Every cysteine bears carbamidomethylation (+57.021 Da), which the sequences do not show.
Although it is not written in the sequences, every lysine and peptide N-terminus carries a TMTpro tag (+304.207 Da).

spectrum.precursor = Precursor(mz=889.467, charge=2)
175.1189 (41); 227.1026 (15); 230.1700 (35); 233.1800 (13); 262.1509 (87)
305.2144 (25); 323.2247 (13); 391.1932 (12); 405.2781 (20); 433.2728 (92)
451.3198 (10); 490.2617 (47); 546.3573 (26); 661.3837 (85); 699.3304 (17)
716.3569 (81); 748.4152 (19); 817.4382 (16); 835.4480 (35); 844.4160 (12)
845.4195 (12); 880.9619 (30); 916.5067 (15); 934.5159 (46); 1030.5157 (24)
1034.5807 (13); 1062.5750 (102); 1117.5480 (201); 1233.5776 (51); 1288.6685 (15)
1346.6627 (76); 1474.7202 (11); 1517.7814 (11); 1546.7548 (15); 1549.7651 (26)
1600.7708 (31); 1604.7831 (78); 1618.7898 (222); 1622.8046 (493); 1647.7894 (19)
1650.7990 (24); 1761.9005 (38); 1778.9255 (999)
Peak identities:
- 175.1189: y1 +R
- 262.1509: y2 +S
- 391.1932: y3 +E
- 490.2617: y4 +V
- 716.3569: y6 +PE
- 844.4160: y7 +Q
- 1030.5157: y9 +SV
- 1117.5480: y10 +S
- 433.2728: b1 +Q
- 546.3573: b2 +L
- 661.3837: b3 +D
- 748.4152: b4 +S
- 835.4480: b5 +S
- 934.5159: b6 +V
- 1062.5750: b7 +Q
- 1288.6685: b9 +PE
- 699.3304: y6-NH3
- 817.4382: b5-H2O
- 916.5067: b6-H2O
- 405.2781: a1
- 1034.5807: a7
- 305.2144: tag ion
- 845.4195: y7 13C
Candidate peptides:
  QLDSSVQPEVESR (0.99)
Modifications: only the fixed ones | Theoretical neutral mass: 1776.9178 Da | Bonds covered: 11 of 12 | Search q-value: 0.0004 | Observed mass: 1776.919 Da

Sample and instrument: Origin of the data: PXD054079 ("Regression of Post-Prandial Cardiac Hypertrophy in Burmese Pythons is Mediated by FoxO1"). The sample was prepared from Python bivittatus. Experimental condition: material: heart ventricle tissue; mixed: pooled feeding timepoints (TMT multiplex). Peptides were generated by digestion with trypsin. Instrument = Q Exactive HF-X. The software merged each recognised isotope cluster into one peak at charge 1.